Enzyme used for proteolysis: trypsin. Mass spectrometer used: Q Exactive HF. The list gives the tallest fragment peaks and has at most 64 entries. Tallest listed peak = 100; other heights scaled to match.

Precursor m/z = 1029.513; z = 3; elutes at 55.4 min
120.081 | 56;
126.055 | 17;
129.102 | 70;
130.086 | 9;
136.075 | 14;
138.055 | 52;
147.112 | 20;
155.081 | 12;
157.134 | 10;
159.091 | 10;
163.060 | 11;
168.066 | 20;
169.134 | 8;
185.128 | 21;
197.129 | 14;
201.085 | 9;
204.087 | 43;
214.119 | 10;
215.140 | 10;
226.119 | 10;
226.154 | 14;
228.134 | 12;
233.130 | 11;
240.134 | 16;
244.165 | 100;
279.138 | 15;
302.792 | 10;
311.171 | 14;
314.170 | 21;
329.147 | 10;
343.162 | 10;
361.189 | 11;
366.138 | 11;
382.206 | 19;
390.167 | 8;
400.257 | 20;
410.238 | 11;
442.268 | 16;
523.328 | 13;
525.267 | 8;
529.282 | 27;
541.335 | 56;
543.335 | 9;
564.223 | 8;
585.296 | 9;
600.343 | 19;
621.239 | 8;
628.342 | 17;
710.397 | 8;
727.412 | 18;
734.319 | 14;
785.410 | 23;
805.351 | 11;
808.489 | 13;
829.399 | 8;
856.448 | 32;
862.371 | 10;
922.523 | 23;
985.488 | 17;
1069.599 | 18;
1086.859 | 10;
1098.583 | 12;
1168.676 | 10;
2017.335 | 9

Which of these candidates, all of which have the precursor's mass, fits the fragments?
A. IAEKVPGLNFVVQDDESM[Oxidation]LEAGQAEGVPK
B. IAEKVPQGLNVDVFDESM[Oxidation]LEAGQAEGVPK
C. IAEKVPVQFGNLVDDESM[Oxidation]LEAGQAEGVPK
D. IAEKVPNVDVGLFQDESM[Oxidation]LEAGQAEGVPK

(A)
A count of matched b and y ions gives 16 for A, 12 for B, 13 for C and 12 for D.

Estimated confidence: 99%
Fragment ions: y1 147.112, y2 244.165, y4 400.257, y6 600.343, y8 785.410, y9 856.448, y10 985.488, y11 1098.583, b2 185.128, b3 314.170, b4 442.268, b5 541.335, b8 808.489, b9 922.523, b10 1069.599, b11 1168.676, y1-H2O 129.102, y1-NH3 130.086, y2-H2O 226.154, y7-H2O 710.397, b5-H2O 523.328, a2 157.134, int(PG) 155.081, int(VP-CO) 169.134, int(VP) 197.129, int(AE) 201.085, int(LN) 228.134, int(QAE) 329.147, int(VQD) 343.162, int(NFV) 361.189, int(PGLN) 382.206, int(M[Oxidation]LE) 390.167, int(PGLNFV) 628.342, imm F 120.081